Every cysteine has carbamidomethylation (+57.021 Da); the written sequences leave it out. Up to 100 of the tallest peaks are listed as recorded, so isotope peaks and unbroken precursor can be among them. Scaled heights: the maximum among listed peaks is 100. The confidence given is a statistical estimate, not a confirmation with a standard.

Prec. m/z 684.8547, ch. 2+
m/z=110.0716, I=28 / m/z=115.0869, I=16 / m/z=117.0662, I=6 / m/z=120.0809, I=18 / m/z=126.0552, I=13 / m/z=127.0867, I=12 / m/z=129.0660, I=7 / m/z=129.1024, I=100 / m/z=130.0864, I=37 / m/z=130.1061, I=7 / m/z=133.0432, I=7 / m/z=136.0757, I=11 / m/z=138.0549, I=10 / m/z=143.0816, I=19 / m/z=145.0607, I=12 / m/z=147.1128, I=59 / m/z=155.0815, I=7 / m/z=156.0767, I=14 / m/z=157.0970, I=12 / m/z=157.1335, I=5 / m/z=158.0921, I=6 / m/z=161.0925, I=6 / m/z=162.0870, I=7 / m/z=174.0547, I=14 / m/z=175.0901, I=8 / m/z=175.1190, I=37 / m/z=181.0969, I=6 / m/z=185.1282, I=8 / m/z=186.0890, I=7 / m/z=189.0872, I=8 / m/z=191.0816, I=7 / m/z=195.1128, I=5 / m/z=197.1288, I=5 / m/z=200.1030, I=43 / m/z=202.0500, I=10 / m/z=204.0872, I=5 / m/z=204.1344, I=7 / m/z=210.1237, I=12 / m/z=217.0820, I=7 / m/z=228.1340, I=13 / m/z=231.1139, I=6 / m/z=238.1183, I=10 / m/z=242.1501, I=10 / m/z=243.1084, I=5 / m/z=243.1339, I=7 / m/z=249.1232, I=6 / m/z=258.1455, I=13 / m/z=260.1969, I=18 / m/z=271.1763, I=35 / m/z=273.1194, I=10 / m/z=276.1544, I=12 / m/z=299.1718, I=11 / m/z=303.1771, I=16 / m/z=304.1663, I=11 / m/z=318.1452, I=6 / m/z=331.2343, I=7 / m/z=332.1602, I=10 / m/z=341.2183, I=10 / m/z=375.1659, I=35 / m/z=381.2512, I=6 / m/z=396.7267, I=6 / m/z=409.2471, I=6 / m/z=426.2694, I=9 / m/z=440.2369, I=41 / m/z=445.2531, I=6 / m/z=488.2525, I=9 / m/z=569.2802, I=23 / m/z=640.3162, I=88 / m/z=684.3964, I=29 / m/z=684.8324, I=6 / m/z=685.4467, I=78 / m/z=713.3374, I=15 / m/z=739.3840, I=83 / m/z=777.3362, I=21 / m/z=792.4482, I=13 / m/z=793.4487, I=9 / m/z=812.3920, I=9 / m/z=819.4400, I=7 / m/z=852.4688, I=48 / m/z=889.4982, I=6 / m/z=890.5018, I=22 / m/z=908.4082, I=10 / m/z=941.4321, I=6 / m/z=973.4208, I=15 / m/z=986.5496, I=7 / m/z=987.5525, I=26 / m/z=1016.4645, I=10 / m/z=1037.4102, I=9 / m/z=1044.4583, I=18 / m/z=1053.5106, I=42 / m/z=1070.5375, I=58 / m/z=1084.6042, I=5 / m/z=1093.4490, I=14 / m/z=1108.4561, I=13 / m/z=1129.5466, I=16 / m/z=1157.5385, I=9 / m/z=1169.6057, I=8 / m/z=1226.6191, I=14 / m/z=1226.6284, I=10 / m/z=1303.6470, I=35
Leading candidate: AAGVW(diox)LVAEHGAR, probability 90%
Chemical formula: C60H93N19O18
Calculated mass: 1367.6946 Da
Precursor mass error: +0.2 ppm
Matched intensity: 39%
Bonds covered: 10 of 12
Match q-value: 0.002
Neutral mass: 1367.695 Da
Order not fixed by the main ion series: G11-A12
Fragment assignments:
mz,ion
175.1190,y1 +R
303.1771,y3 +GA
440.2369,y4 +H
569.2802,y5 +E
640.3162,y6 +A
739.3840,y7 +V
852.4688,y8 +L
1070.5375,y9 +W(diox)
1169.6057,y10 +V
1226.6284,y11 +G
143.0816,b2 +AA
200.1030,b3 +G
299.1718,b4 +V
158.0921,y1-NH3
1053.5106,y9-NH3
115.0869,a2
271.1763,a4
228.1340,int. AGV
375.1659,int. GVW(diox)
488.2525,int. GVW(diox)L
110.0716,imm. H

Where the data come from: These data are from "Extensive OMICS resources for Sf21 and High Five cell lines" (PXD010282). The study's record names Spodoptera frugiperda and Trichoplusia ni. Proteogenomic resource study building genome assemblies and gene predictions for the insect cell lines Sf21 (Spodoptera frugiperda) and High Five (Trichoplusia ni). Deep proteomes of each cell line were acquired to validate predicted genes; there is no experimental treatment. Conditions of this sample: strain: Sf21; material: cells; extract: tryptic peptides, high pH reversed-phase prefractionated; method: MaxQuant Andromeda peak list, HCD FTMS. Enzyme: trypsin. Processing: isotope clusters collapsed and converted to charge 1; other peaks left as measured.